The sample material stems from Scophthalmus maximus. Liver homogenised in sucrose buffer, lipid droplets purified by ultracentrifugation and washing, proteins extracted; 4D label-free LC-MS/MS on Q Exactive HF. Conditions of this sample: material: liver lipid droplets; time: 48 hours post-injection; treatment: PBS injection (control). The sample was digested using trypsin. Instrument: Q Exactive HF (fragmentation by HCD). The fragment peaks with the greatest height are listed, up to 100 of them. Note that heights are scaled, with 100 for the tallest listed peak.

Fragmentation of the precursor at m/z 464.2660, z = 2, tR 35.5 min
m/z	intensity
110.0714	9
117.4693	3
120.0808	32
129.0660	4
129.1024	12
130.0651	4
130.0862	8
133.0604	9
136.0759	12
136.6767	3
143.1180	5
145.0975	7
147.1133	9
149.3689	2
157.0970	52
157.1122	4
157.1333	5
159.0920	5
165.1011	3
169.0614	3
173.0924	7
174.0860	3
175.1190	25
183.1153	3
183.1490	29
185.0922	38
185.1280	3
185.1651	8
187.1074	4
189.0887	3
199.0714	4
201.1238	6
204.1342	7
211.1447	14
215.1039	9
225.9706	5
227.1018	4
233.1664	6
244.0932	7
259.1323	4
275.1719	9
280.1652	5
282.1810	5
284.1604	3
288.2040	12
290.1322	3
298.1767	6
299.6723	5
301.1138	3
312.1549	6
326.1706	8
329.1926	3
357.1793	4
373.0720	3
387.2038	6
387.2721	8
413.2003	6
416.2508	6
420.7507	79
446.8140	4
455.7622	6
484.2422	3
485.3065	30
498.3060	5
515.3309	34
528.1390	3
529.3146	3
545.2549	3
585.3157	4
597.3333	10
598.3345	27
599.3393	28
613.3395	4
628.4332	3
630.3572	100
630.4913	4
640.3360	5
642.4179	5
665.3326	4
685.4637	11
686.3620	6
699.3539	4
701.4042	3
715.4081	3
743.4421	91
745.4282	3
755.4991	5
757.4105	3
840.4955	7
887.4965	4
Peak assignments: 175.1190 y1 +R | 288.2040 y2 +L | 387.2721 y3 +V | 515.3309 y4 +Q | 630.3572 y5 +D | 743.4421 y6 +L | 840.4955 y7 +P | 420.7507 y7^2 | 185.0922 b2 +SP | 298.1767 b3 +L | 413.2003 b4 +D | 640.3360 b6 +QV | 498.3060 y4-NH3 | 280.1652 b3-H2O | 157.0970 a2 | 183.1490 internal-PL-CO | 211.1447 internal-PL | 244.0932 internal-DQ | 326.1706 internal-PLD | 357.1793 internal-LDQ
Rank 1: SPLDQVLR (high, 99%)
PTMs: none; Formula: C40H70N12O13; Matched intensity: 54%; Backbone bonds with an ion: 7 of 7; Observed mass: 926.517 Da